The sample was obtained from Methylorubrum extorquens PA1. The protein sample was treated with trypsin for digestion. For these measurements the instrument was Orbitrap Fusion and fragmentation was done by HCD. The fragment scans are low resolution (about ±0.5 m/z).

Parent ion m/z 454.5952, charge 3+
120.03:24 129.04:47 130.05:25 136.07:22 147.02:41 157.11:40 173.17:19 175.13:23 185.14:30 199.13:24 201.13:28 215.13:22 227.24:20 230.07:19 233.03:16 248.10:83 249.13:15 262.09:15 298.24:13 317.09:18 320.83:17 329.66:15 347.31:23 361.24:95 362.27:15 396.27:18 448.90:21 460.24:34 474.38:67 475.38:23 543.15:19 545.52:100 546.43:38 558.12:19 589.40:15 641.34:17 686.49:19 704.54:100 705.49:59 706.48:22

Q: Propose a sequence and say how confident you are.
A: KAM(ox)LEDIAILTK
Confidence: 0.99
Alternative assignments: n/a

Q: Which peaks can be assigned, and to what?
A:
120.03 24 n/a
129.04 47 y1-H2O
130.05 25 n/a
136.07 22 n/a
147.02 41 y1
157.11 40 n/a
173.17 19 n/a
175.13 23 n/a
185.14 30 n/a
199.13 24 n/a
201.13 28 n/a
215.13 22 n/a
227.24 20 n/a
230.07 19 n/a
233.03 16 n/a
248.10 83 y2
249.13 15 n/a
262.09 15 n/a
298.24 13 n/a
317.09 18 n/a
320.83 17 n/a
329.66 15 y6++
347.31 23 b3
361.24 95 y3
362.27 15 y3 iso1
396.27 18 n/a
448.90 21 prec-H2O+++
460.24 34 b4
474.38 67 y4
475.38 23 y4 iso1
543.15 19 n/a
545.52 100 y5
546.43 38 y5 iso1
558.12 19 b10++
589.40 15 b5
641.34 17 n/a
686.49 19 n/a
704.54 100 b6
705.49 59 b6 iso1
706.48 22 n/a

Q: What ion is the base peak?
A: The signal at m/z 545.52 is annotated y5: the last 5 residues (AILTK), charge 1+.

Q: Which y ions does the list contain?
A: y1, y2, y3, y4, y5 and y6.

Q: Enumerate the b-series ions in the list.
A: b3, b4, b5, b6 and b10.